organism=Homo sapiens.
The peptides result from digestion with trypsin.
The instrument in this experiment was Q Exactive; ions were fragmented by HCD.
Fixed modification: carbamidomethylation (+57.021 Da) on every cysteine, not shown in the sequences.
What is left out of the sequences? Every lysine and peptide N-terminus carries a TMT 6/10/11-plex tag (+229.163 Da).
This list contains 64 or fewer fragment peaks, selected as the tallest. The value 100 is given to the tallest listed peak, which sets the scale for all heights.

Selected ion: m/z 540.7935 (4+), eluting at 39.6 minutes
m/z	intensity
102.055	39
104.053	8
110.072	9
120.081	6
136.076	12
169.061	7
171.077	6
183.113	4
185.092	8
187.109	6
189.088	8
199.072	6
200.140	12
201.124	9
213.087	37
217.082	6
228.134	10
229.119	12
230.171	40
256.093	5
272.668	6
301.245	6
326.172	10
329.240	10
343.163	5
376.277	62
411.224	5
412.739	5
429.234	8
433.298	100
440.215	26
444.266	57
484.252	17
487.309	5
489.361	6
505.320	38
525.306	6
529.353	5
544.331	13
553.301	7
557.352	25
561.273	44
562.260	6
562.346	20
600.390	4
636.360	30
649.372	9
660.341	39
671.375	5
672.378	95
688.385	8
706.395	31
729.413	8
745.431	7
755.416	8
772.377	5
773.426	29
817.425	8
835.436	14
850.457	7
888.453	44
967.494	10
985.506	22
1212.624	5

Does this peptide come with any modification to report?
No, none to report.

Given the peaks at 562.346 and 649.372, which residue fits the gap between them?
Peak-to-peak difference 87.026; matches serine (S), residue mass 87.032.

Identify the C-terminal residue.
That is lysine (K).

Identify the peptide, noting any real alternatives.
VDIDTPDINIEGSEGK, near certain

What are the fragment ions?
102.055 = Imm-E, 185.092 = int PD-CO, 189.088 = int DT-CO, 199.072 = int DT-H2O, 200.140 = int IN-CO, 201.124 = int DI-CO, 213.087 = int PD, 217.082 = int DT, 228.134 = int IN, 229.119 = int DI, 230.171 = whole tag, 272.668 = y3-H2O^2, 301.245 = a1, 326.172 = int PDI, 329.240 = b1, 343.163 = int DIN, 376.277 = y1, 433.298 = y2, 440.215 = int PDIN, 444.266 = b2, 529.353 = a3, 544.331 = y3-H2O, 553.301 = int PDINI, 557.352 = b3, 562.346 = y3, 649.372 = y4, 672.378 = b4, 688.385 = y5-H2O, 706.395 = y5, 745.431 = a5, 755.416 = b5-H2O, 773.426 = b5, 817.425 = y6-H2O, 835.436 = y6, 967.494 = b7-H2O, 985.506 = b7, 1212.624 = b9

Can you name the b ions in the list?
b1, b2, b3, b4, b5, b7 and b9.

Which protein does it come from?
Neuroblast differentiation-associated protein AHNAK (AHNAK, Q09666), residues 3712 to 3727.

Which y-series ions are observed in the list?
y1, y2, y3, y4, y5 and y6.

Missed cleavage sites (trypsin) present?
Zero.